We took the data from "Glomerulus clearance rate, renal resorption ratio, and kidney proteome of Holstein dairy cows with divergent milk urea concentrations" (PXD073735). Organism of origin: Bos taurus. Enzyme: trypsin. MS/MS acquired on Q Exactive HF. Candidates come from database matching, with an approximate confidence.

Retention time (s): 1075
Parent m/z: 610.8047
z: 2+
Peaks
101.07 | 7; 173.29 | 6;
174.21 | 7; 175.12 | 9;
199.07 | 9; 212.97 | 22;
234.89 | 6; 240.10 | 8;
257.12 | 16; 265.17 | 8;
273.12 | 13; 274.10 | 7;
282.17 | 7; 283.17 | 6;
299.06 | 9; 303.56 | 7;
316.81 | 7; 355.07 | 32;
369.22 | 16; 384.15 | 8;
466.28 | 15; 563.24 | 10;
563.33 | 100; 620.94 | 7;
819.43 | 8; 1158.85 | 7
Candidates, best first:
#1 (ac)-SSGQQQPPPPR: 99%
Modified residues: acetylation on the N-terminus
Chemical formula: C51H81N17O18
Calculated monoisotopic mass: 1219.5945 Da
Mass error: +0.2 ppm
Matched intensity: 60%
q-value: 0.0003
Residues the ladder does not order: S1-G3
Ion assignments: 175.12 = y1, 369.22 = y3, 466.28 = y4, 563.33 = y5, 282.17 = y5^2+, 819.43 = y7, 274.10 = b3, 199.07 = b2-18, 384.15 = b4-18, 257.12 = int. QQ, 273.12 = int. SGQ, 101.07 = imm(Q)